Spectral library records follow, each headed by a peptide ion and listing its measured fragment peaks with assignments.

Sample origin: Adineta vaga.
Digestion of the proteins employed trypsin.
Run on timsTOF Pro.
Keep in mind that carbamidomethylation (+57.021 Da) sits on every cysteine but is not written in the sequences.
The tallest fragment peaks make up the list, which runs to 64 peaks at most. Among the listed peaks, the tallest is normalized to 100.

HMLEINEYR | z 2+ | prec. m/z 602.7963
194.115|2;240.100|1;241.111|4 <a2>;269.108|10 <b2>;321.156|2 <y2-NH3>;326.195|1;338.182|10 <y2>;364.179|8 <b3-H2O>;
382.194|6 <b3>;397.216|1;406.193|1;408.232|2;426.270|2;466.228|4;470.254|3;483.240|2 <a4>;
485.269|3;495.247|2;497.222|2;511.231|11 <b4>;564.242|3 <y4-NH3>;581.269|11 <y4>;593.790|2 <precursor-H2O(2+)>;593.818|4;
594.293|4;595.266|2;596.326|1 <a5>;606.306|1 <b5-H2O>;621.291|1;624.313|3 <b5>;643.278|2;660.289|2;
661.300|15;694.354|19 <y5>;720.349|1 <b6-H2O>;730.340|2;738.355|1 <b6>;755.874|2;760.365|10;823.395|28 <y6>;
824.344|2;840.410|1;858.400|2;867.386|1;867.407|4 <b7>;869.404|2;918.453|4;929.438|2;
936.435|5;936.479|75 <y7>;940.452|2;946.461|3;955.471|1;957.538|2;958.454|2;959.441|3;
961.479|8;1049.497|3 <y8-H2O>;1067.521|61 <y8>;1077.509|2;1188.571|3;1204.579|100 <precursor>;1805.464|2;1871.704|1
Match probability: 0.99

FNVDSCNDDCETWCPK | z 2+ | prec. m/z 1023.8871
244.165|2 <y2>;262.119|2 <b2>;361.187|2 <b3>;404.196|10 <y3>;476.216|6 <b4>;545.235|2 <b5-H2O>;563.249|2 <b5>;590.275|3 <y4>;
691.323|5 <y5>;723.281|3 <b6>;820.365|2 <y6>;950.351|2 <y15(2+)>;952.350|2 <b8>;980.392|2 <y7>;1095.422|4 <y8>;1210.450|2 <y9>;
1484.526|1 <y11>;1572.559|1;1686.576|1 <y13>;1785.650|6 <y14>;2011.727|2;2028.744|14;2046.761|100 <precursor>;2050.904|3;
2062.027|1;4090.850|2;5000.000|10
Match probability: 0.99

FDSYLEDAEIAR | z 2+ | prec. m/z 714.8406
263.102|4 <b2>;286.142|5;332.124|3 <b3-H2O>;433.179|6;467.202|4;485.203|4 <a4>;495.190|5 <b4-H2O>;507.268|4;
513.198|7 <b4>;528.286|4;542.271|4;558.347|3;559.321|11 <y5>;566.253|4;628.277|5;636.313|5;
642.835|3;647.390|5;674.346|25 <y6>;674.375|4;683.300|4;705.349|8;724.355|6;729.322|4;
735.352|17;772.371|12;775.427|6;787.401|4;792.402|3;803.390|48 <y7>;841.417|4;863.463|5;
882.421|18;887.407|9;900.418|6;907.438|4;916.474|38 <y8>;933.470|7;964.515|8;986.505|5;
995.499|7;1012.508|8;1014.484|4;1035.557|9;1055.524|4;1079.540|8 <y9>;1126.552|4;1151.558|4;
1166.572|14 <y10>;1214.511|4;1216.541|10;1282.615|6;1321.614|3;1409.679|18;1412.731|5;1427.716|100;
1776.928|4;1984.912|4;2820.495|5;2858.287|12;3571.922|4;4287.521|10;4942.380|4;5000.000|31
Match probability: 0.99

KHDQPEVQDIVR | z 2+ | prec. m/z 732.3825
227.105|1;253.094|1;381.151|2 <HDQ internal>;381.190|1 <b3>;491.238|1 <b4-H2O>;492.222|3 <b4-NH3>;509.249|3 <b4>;569.254|1 <PEVQD internal>;
660.835|1;729.427|3 <y6>;955.516|14 <y8>;962.481|1 <b8>;1065.572|2 <y9-H2O>;1066.540|2;1083.594|3 <y9>;1198.608|6 <y10>;
1335.666|36 <y11>;1392.693|3;1427.726|4;1445.742|9;1463.762|100 <precursor>;1468.678|1;2199.642|6;2924.369|1;
2930.324|1;5000.000|4
Match probability: 0.99

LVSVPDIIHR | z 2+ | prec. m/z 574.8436
243.137|2;254.187|2;282.182|3 <b3-H2O>;295.149|4 <y2-NH3>;300.193|5 <b3>;327.174|2;343.235|1;348.192|2;
353.256|2;381.253|2 <b4-H2O>;393.177|1;411.727|3;418.225|2;425.259|6 <y3>;426.214|2;439.257|3 <PDII internal>;
459.226|2;494.269|2;501.216|2;510.284|2;510.302|2;514.286|2;521.323|3 <y4-NH3>;530.199|1;
535.265|2;538.313|1;538.346|19 <y4>;548.315|2;568.634|2;577.325|1;581.336|1;593.807|2;
594.334|3;626.358|1;653.375|5 <y5>;654.380|5;663.353|2;720.395|2;723.439|2;733.399|4 <y6-NH3>;
733.428|2;734.392|3;734.477|2;750.392|5;750.427|100 <y6>;762.409|2;769.441|2;801.368|1;
833.475|1;834.443|1;836.393|2;849.491|7 <y7>;851.502|2;854.513|1;879.503|2;891.446|2;
894.485|2;918.523|3 <y8-H2O>;919.496|2 <y8-NH3>;936.529|36 <y8>;936.592|3;994.561|2;1019.483|1;1035.592|4 <y9>
Match probability: 0.99